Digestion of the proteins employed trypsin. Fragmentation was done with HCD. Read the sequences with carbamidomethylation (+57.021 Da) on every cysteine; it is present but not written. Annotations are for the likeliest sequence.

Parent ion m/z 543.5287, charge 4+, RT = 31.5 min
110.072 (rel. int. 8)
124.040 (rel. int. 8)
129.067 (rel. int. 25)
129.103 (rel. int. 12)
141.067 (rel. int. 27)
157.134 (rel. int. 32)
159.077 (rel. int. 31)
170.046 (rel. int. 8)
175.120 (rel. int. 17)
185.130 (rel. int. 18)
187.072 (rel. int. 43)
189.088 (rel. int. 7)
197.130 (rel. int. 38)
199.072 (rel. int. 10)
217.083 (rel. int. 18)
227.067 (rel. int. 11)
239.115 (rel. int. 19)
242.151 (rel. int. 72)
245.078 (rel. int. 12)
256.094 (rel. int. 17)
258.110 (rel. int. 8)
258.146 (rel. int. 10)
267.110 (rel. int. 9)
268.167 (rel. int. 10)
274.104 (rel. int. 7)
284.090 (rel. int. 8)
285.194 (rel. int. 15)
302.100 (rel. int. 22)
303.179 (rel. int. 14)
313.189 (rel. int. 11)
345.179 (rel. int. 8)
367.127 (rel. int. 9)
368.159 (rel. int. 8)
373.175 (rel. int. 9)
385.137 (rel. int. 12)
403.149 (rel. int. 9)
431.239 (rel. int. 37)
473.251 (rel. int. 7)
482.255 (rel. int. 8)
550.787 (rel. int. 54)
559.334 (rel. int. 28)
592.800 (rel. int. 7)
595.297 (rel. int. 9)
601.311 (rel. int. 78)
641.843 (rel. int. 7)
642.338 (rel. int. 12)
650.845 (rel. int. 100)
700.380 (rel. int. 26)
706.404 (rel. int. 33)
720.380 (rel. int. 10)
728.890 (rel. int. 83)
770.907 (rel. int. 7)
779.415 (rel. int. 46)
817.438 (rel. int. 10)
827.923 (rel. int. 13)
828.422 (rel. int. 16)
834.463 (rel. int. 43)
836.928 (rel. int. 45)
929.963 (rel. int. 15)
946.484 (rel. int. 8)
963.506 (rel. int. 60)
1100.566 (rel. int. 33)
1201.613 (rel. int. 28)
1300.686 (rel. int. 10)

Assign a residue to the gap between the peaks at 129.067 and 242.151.
The difference is 113.084, which corresponds to leucine or isoleucine (L/I), residue mass 113.084.

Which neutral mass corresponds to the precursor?
2170.086 Da. Working: subtract the proton mass 1.00728 from the m/z, then multiply by 4.

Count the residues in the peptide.
Length: 21 residues.

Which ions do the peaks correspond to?
175.120: y1+
834.463: y7+
963.506: y8+
482.255: y8++
1100.566: y9+
550.787: y9++
1201.613: y10+
601.311: y10++
1300.686: y11+
650.845: y11++
700.380: y12++
728.890: y13++
779.415: y14++
836.928: y15++
929.963: y17++
129.067: b2+
242.151: b3+
313.189: b4+
817.438: y7-NH3+
946.484: y8-NH3+
473.251: y8-H2O++
592.800: y10-NH3++
641.843: y11-H2O++
642.338: y11-NH3++
720.380: y13-NH3++
770.907: y14-NH3++
827.923: y15-H2O++
828.422: y15-NH3++
110.072: immonium H

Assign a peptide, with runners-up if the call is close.
- GALAGEDTGVVTHEQ[+0.9840]FKAALR (90%)

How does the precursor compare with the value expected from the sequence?
The m/z calculates to 543.5327, so the error is -7.4 ppm.

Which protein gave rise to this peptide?
Serine/threonine-protein kinase PAK 6 (PAK6, Q9NQU5), residues 375 to 395.

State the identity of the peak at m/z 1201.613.
The identity of the m/z 1201.613 peak is y10+: the last 10 residues (THEQFKAALR), charge 1+.

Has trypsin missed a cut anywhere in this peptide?
missed=1; after K17.